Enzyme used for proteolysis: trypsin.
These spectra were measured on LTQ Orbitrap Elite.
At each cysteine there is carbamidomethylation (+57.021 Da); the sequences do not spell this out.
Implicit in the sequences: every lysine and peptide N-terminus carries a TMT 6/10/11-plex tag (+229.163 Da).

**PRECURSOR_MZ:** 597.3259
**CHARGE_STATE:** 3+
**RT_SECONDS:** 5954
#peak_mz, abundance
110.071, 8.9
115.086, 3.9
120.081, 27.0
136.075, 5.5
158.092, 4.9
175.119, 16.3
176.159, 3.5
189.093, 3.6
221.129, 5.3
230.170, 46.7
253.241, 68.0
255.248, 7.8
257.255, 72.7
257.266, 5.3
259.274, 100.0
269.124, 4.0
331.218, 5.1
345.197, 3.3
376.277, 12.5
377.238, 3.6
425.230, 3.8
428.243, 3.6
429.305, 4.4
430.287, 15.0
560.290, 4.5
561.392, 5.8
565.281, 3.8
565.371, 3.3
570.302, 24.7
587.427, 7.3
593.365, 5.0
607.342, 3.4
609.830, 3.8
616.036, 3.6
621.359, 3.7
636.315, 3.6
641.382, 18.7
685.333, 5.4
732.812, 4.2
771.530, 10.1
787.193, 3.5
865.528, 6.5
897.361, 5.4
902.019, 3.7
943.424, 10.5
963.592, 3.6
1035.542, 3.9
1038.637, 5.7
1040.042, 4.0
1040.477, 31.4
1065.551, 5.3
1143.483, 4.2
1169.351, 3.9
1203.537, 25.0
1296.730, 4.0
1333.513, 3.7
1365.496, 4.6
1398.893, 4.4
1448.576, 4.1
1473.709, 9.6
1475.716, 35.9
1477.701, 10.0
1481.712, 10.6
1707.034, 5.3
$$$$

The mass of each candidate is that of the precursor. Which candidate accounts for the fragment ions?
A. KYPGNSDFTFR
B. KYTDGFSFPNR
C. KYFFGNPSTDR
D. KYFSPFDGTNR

Pick A, KYPGNSDFTFR. Match counts for b and y ions: 7 for A, 4 for B, 4 for C and 4 for D.

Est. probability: 0.99
Peak identities: 120.081 is immonium F, 136.075 is immonium Y, 158.092 is y(1)-NH3, 175.119 is y(1), 230.170 is whole tag, 269.124 is internal PGN, 570.302 is y(4), 587.427 is b(1), 685.333 is y(5), 943.424 is y(8), 1040.477 is y(9), 1203.537 is y(10)